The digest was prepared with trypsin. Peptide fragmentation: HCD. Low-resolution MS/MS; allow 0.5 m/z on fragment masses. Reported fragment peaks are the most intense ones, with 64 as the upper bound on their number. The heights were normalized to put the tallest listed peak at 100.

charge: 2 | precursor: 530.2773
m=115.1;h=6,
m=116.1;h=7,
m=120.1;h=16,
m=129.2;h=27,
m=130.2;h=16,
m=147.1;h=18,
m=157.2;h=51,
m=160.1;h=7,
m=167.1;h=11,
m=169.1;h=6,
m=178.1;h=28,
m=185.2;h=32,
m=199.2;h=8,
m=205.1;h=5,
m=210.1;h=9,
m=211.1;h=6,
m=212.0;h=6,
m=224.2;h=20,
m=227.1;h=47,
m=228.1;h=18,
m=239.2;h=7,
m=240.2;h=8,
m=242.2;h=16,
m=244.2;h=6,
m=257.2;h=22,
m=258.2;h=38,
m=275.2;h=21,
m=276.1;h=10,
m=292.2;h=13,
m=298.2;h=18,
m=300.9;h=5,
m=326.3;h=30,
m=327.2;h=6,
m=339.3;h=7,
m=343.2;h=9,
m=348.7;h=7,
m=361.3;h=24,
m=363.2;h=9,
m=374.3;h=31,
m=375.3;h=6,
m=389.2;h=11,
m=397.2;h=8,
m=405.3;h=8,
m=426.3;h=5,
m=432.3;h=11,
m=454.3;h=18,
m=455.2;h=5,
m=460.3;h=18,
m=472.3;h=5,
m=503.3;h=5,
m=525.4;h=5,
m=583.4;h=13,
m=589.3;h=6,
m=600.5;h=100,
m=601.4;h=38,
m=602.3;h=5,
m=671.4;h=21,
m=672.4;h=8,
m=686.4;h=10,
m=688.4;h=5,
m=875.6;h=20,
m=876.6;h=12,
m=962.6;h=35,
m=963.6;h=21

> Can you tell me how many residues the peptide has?
10 residues.

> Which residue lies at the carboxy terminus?
Lysine, K.

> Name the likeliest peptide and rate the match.
PSGFAPEVQK
Probability correct: 0.99

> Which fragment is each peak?
y5 at 600.5; a2 at 157.2; y5 13C at 601.4; y2-NH3 at 258.2; y9 at 962.6; b2 at 185.2; y3 at 374.3; y1-H2O at 129.2; a4 at 361.3; y2-H2O at 257.2; y9 13C at 963.6; y2 at 275.2; y6 at 671.4; b3-H2O at 224.2; y8 at 875.6; y1 at 147.1; b5 at 460.3; imm. F at 120.1; b3 at 242.2; y5-NH3 at 583.4; y8 13C at 876.6; a5 at 432.3; b4 at 389.2; b2-H2O at 167.1; b7 at 686.4; y6 13C at 672.4; y3 13C at 375.3; y4 at 503.3; y5++ at 300.9

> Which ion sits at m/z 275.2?
m/z 275.2 = y2; the last 2 residues (QK), charge 1+.